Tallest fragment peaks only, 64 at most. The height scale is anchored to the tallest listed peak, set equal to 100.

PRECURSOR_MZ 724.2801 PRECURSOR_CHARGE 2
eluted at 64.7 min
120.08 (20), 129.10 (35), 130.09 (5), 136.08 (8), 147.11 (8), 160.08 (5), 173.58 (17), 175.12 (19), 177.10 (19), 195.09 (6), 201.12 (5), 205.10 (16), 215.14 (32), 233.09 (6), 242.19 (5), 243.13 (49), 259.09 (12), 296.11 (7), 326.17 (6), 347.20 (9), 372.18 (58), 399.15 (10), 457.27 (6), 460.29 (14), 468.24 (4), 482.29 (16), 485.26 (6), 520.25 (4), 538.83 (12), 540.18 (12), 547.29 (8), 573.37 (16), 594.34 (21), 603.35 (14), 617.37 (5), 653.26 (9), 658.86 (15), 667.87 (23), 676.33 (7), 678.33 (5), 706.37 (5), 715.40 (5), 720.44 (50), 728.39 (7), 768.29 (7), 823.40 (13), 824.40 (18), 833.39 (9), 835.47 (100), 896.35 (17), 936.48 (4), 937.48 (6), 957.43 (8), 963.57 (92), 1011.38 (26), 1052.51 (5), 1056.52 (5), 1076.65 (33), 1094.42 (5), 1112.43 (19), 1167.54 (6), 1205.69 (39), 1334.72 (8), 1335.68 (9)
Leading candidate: GFMTN[Deamidated]GADIDEC[Methylthio]K, very strong, 99%
Theoretical neutral mass: 1446.5465 Da; Precursor error: -0.6 ppm; Share of listed intensity explained: 19%; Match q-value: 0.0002; Source protein: Fibrillin-1 (Fbn1, Q61554); Species: Mus musculus; Stretches of unproven order: G1-F2, G6-A7, D10-E11
Fragment matches:
y1	147.11
y2	296.11
y4	540.18
y5	653.26
y6	768.29
y8	896.35
y9	1011.38
y10	1112.43
b2	205.10
y1-H2O	129.10
y1-NH3	130.09
y10-H2O	1094.42
a2	177.10
imm F	120.08

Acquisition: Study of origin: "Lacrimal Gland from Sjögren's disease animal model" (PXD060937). The analysed material came from Mus musculus. Experimental condition: material: lacrimal gland; strain: NOR/LtJ (NOD-derived); health: Sjögren's disease model (dry eye); time: 38 weeks of age; extract: urea lysate, S-Trap tryptic digest. The proteins had been digested by trypsin. For these measurements the instrument was Orbitrap Fusion ETD and fragmentation was done by HCD.